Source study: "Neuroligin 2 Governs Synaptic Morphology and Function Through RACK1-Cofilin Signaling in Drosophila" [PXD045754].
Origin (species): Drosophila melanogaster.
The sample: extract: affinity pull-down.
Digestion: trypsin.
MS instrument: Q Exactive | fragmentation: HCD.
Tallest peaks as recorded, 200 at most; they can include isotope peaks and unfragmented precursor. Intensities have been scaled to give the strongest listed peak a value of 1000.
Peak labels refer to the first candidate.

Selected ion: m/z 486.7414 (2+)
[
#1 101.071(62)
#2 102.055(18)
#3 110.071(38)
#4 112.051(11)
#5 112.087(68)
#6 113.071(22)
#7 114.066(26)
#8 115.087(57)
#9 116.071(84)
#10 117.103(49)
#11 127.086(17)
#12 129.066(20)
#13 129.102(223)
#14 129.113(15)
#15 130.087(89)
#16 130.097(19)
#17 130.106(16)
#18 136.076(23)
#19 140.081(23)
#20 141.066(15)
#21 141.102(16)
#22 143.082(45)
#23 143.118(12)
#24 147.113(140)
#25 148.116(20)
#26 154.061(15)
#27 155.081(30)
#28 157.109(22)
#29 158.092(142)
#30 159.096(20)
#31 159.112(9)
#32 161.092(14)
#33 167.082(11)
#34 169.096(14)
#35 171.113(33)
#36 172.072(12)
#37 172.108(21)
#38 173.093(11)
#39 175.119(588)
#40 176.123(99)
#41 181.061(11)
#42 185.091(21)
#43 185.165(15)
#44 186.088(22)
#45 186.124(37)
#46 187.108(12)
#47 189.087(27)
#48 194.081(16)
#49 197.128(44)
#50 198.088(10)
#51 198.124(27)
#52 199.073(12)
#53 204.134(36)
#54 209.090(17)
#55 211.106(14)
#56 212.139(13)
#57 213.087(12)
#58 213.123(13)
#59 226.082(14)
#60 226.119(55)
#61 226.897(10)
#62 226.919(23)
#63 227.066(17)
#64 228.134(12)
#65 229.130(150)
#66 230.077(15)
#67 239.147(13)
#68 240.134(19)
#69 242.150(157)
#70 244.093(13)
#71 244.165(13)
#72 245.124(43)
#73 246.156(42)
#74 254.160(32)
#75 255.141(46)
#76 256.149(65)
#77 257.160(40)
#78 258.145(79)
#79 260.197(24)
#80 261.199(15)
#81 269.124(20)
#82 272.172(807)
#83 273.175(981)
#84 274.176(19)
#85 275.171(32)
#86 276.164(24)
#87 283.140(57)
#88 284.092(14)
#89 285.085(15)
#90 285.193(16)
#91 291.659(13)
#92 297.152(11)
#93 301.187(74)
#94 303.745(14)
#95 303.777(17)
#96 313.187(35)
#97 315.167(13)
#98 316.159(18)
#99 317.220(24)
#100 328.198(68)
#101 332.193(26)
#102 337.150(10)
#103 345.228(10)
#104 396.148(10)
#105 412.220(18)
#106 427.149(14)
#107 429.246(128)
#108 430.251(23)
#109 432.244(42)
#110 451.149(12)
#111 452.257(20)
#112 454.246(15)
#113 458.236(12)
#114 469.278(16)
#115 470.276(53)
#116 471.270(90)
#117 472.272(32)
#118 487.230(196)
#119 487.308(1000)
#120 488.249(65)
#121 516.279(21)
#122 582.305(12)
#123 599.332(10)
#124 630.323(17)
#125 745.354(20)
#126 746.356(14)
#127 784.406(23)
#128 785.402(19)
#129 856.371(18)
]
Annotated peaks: 147.113 y1 +K, 275.171 y2 +Q, 332.193 y3 +G, 429.246 y4 +P, 516.279 y5 +S, 630.323 y6 +N, 745.354 y7 +D, 228.134 b2 +VQ, 129.102 y1-18, 130.087 y1-17, 257.160 y2-18, 258.145 y2-17, 412.220 y4-17, 856.371 y8-17, 211.106 b2-17, 315.167 a3, 101.071 imm Q, 148.116 y1+i, 430.251 y4+i, 746.356 y7+i
Interpretation: VQDNSPGQK (probable, 90%)
Mods: none | Chemical formula: C39H65N13O16 | Precursor error: +1.1 ppm | Cleavages seen: 7 of 8 | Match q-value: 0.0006 | Protein match: Grasp65 (Grasp65, Q9VW57) | Residues: 22-30 | Observed mass: 971.468 Da